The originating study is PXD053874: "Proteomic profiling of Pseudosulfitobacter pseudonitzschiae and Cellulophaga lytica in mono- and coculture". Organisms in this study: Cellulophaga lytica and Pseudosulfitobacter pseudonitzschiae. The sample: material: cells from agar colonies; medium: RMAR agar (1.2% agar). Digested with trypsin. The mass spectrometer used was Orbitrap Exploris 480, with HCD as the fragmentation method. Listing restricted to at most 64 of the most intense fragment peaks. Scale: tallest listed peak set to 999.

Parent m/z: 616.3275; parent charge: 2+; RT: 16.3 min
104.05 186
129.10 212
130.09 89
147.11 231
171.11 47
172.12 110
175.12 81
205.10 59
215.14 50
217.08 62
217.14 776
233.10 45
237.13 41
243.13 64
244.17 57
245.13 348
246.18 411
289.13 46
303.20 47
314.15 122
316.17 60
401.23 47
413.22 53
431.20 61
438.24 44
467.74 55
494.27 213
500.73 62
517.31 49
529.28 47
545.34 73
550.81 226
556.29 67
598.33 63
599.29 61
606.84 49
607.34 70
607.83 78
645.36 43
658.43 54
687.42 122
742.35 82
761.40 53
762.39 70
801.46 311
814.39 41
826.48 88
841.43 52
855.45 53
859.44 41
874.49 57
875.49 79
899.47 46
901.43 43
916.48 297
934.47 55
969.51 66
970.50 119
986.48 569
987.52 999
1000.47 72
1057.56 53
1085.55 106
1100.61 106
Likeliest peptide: MLADNGIRDVK
ID confidence: 0.99
Chemical formula: C51H90N16O17S
Monoisotopic mass: 1230.6391 Da
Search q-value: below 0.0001
Protein match: Peptidase membrane zinc metallopeptidase (Celly_0907, F0RDJ1)
Position in protein: 47-57
Precursor neutral mass: 1230.640 Da
What each peak is: {"y9": 987.52, "a2": 217.14, "b9": 986.48, "y2": 246.18, "b2": 245.13, "y7": 801.46, "y8": 916.48, "y1": 147.11, "y10^2+": 550.81, "y9^2+": 494.27, "y1-H2O": 129.10, "imm M": 104.05, "y6": 687.42, "y9-NH3": 970.50, "b10": 1085.55, "y10": 1100.61, "y1-NH3": 130.09, "y9-H2O": 969.51, "b4": 431.20, "b3": 316.17, "y4": 517.31, "int. GI": 171.11, "y7^2+": 401.23, "y8-NH3": 899.47}